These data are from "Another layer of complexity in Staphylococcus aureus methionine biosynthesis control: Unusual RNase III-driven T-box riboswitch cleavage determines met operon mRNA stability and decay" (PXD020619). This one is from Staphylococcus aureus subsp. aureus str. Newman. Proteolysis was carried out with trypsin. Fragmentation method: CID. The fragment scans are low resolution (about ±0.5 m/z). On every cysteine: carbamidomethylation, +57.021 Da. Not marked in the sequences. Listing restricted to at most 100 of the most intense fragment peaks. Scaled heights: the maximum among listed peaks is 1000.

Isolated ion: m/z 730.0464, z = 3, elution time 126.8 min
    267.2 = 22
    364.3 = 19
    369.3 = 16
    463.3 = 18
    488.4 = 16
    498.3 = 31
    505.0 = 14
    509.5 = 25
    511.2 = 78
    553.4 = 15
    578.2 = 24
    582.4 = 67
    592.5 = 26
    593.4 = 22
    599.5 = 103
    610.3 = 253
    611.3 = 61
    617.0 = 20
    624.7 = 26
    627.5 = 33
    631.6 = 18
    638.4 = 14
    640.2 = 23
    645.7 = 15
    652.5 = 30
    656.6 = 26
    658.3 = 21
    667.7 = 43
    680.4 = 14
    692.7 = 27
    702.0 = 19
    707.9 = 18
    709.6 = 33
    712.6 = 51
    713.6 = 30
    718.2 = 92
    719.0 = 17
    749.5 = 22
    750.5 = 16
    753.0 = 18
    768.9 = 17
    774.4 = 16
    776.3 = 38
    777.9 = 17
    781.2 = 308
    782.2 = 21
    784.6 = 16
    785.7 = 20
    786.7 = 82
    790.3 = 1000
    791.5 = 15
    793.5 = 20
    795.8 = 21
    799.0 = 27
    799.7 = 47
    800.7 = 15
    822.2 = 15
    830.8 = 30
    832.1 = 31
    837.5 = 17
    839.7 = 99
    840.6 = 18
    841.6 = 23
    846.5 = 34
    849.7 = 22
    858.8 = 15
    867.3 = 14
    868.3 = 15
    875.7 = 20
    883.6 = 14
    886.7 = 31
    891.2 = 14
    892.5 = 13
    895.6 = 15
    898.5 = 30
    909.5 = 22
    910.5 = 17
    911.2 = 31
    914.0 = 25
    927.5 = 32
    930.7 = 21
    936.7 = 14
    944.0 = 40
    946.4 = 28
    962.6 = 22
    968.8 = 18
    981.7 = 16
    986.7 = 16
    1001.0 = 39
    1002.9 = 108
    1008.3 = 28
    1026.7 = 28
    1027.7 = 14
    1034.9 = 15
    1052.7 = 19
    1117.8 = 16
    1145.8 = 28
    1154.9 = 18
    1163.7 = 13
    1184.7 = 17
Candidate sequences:
  TDFFVPNNVQVQSLTEAIR(+10)	near certain, 99%
Mods: a heavy SILAC label on R19
Mass error: -1.2 ppm
Bonds covered: 10 of 18
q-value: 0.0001
Organism: Staphylococcus aureus
Measured neutral mass: 2187.117 Da
Residues whose order the peaks leave open: T1-F4, P6-N8, V9-Q10, E16-I18
Fragment annotation:
498.3 y4
511.2 b4
599.5 y5
610.3 b5
611.3 b5 13C
627.5 y11 2+
712.6 y6
713.6 y6 13C
781.2 y14-H2O 2+
786.7 b14-H2O 2+
790.3 y14 2+
799.7 y7
800.7 y7 13C
839.7 y15 2+
927.5 y8
1002.9 b18 2+
1026.7 y9
1027.7 y9 13C